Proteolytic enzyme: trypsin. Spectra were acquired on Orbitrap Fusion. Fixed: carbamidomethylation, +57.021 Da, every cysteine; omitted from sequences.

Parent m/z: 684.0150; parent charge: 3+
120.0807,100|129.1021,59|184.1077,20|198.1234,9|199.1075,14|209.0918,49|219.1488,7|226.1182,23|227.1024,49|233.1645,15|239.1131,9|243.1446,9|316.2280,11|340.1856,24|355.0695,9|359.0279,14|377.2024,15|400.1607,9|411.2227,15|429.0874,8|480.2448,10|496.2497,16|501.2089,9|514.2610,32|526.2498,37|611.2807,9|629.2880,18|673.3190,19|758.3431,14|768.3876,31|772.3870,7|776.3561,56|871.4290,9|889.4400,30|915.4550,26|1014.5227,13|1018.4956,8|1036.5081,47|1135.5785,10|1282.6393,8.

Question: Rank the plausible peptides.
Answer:
#1 NKPELADFVFIFDHTEK: confident

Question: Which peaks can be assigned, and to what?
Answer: 377.2024 [y3], 514.2610 [y4], 629.2880 [y5], 776.3561 [y6], 889.4400 [y7], 1036.5081 [y8], 1135.5785 [y9], 1282.6393 [y10], 243.1446 [b2], 768.3876 [b7], 915.4550 [b8], 1014.5227 [b9], 129.1021 [y1-H2O], 496.2497 [y4-H2O], 611.2807 [y5-H2O], 758.3431 [y6-H2O], 871.4290 [y7-H2O], 1018.4956 [y8-H2O], 226.1182 [b2-NH3], 199.1075 [PE-CO internal], 209.0918 [PE-H2O internal], 227.1024 [PE internal], 239.1131 [HT internal], 340.1856 [PEL internal], 400.1607 [FDH internal], 411.2227 [PELA internal], 501.2089 [FDHT internal], 526.2498 [PELAD internal], 673.3190 [PELADF internal], 120.0807 [F immonium]

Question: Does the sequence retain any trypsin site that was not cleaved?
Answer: Zero missed sites.

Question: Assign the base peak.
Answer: At m/z 120.0807 the ion is F immonium, which denotes the immonium ion of phenylalanine.